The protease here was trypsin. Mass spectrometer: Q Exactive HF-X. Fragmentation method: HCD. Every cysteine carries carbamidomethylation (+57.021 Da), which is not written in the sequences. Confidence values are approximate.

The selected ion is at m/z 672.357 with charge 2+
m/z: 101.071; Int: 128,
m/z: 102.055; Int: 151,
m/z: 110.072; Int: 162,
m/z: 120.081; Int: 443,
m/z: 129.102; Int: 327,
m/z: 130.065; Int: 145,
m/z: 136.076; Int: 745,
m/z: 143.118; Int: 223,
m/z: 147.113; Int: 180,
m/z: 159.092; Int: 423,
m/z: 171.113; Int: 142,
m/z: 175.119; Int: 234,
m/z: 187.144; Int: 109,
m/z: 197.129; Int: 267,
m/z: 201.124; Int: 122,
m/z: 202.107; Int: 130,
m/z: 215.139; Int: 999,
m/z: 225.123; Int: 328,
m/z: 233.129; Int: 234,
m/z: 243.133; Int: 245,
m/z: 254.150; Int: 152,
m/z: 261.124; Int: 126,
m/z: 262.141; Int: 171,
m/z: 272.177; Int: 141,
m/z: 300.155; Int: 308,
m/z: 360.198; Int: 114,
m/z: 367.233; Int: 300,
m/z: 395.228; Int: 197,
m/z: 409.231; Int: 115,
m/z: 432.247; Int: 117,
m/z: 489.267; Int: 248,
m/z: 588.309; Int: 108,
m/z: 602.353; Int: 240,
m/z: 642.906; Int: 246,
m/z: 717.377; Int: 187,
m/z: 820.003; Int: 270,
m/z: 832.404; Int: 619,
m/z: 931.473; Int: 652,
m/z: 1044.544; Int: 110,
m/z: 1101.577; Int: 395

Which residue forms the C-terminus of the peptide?
The residue is lysine (K).

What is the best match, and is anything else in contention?
#1 ELGLVDDLGGLDK [99%]

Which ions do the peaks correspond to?
147.113 → y1
262.141 → y2
432.247 → y4
489.267 → y5
602.353 → y6
717.377 → y7
832.404 → y8
931.473 → y9
1101.577 → y11
243.133 → b2
300.155 → b3
129.102 → y1-H2O
225.123 → b2-H2O
395.228 → b4-H2O
102.055 → a1
215.139 → a2
143.118 → LG-CO internal
171.113 → LG internal

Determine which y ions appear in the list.
y1, y2, y4, y5, y6, y7, y8, y9 and y11.

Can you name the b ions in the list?
b2 and b3.